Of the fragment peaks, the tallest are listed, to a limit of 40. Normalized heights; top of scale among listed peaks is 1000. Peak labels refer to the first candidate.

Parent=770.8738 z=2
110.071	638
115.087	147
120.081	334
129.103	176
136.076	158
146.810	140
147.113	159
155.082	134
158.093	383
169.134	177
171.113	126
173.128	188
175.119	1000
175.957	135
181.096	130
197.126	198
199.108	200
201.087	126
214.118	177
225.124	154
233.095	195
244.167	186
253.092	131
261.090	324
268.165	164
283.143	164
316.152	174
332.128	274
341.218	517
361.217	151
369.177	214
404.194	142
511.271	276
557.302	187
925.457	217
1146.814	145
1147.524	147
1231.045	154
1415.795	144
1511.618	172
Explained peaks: y1 +R (175.119); y5 (511.271); y8 +WLD (925.457); b2 +ME (261.090); b3 +A (332.128); y1-17 (158.093); a2 (233.095); internal-AAA (214.118); imm. H (110.071)
Sequences that fit: {"MEAAAAAWLDAHGAR": "strong"}
PTMs: none
Theoretical neutral mass: 1539.7252 Da
Precursor error: +5.1 ppm
Intensity explained: 39%
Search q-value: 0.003
Protein's organism: Chlamydomonas reinhardtii
Observed mass: 1539.733 Da

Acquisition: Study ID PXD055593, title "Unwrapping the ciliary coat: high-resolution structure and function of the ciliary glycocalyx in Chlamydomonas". organism=Chlamydomonas reinhardtii. Experimental condition: strain: M32; genotype: wild type; material: isolated cilia. Enzyme: trypsin. The measurements used Q Exactive HF as the mass spectrometer and HCD for fragmentation.